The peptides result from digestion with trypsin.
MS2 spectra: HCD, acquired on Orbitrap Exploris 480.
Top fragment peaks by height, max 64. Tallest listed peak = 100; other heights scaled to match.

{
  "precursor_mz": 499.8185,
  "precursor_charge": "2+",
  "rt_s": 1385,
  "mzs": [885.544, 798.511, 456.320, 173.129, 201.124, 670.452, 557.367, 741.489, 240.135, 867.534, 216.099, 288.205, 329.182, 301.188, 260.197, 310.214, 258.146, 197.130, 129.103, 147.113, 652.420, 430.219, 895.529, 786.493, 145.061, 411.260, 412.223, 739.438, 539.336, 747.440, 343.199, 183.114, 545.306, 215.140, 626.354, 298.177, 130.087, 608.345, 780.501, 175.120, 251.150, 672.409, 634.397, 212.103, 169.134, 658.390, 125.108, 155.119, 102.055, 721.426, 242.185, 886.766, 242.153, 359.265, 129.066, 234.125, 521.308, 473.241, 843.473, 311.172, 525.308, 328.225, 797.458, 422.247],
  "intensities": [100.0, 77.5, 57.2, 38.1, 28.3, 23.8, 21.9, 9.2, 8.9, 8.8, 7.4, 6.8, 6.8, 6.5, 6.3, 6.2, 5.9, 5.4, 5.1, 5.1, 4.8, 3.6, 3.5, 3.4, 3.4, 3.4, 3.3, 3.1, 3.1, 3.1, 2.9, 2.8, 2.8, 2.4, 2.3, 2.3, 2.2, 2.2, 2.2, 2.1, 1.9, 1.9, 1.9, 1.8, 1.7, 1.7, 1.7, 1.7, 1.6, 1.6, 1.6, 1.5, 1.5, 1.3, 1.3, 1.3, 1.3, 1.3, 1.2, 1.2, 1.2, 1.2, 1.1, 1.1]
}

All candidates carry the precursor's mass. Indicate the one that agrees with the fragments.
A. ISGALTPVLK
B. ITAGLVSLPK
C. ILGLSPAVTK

A

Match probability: 0.99
Labelled peaks: 129.07 is int(GA) | 129.10 is y1-H2O+ | 130.09 is y1-NH3+ | 145.06 is int(SG) | 147.11 is y1+ | 169.13 is int(PV-CO) | 173.13 is a2+ | 183.11 is b2-H2O+ | 197.13 is int(PV) | 201.12 is b2+ | 215.14 is int(LT) | 216.10 is int(SGA) | 240.14 is b3-H2O+ | 242.19 is y2-H2O+ | 258.15 is b3+ | 260.20 is y2+ | 298.18 is int(TPV) | 301.19 is a4+ | 310.21 is int(PVL) | 311.17 is b4-H2O+ | 329.18 is b4+ | 343.20 is int(GALT) | 359.27 is y3+ | 411.26 is int(LTPV) | 456.32 is y4+ | 525.31 is b6-H2O+ | 557.37 is y5+ | 670.45 is y6+ | 721.43 is b8-H2O+ | 739.44 is b8+ | 741.49 is y7+ | 780.50 is y8-H2O+ | 798.51 is y8+ | 867.53 is y9-H2O+ | 885.54 is y9+